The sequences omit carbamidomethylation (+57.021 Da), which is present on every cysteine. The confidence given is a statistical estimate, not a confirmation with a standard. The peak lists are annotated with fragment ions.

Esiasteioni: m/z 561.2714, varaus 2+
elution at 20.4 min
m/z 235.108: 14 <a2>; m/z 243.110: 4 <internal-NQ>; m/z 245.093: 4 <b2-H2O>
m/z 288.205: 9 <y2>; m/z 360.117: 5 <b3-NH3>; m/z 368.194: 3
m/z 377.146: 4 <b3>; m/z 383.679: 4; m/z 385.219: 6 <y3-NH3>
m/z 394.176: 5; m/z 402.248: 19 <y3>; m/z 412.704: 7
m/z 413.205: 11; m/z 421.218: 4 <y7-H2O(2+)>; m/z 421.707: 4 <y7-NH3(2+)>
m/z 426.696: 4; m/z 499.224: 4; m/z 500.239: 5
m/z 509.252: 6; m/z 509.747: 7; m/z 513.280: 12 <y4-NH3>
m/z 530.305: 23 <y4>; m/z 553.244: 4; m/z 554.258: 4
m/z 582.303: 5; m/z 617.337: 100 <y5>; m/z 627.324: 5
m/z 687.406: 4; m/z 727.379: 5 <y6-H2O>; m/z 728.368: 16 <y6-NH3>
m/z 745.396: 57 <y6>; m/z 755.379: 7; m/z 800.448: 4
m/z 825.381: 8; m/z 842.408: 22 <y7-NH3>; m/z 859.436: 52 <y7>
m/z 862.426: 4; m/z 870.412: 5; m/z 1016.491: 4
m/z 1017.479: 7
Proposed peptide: DFNQSQNLR, 0.99
Intensity explained: 76%
Residues the ladder does not order: D1-F2, L8-R9

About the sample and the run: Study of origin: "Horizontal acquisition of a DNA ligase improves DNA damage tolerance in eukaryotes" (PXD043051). Sample organism: Adineta vaga. Sample conditions: material: whole animal soluble protein extract. Proteins were proteolysed with trypsin. Acquisition was done on timsTOF Pro.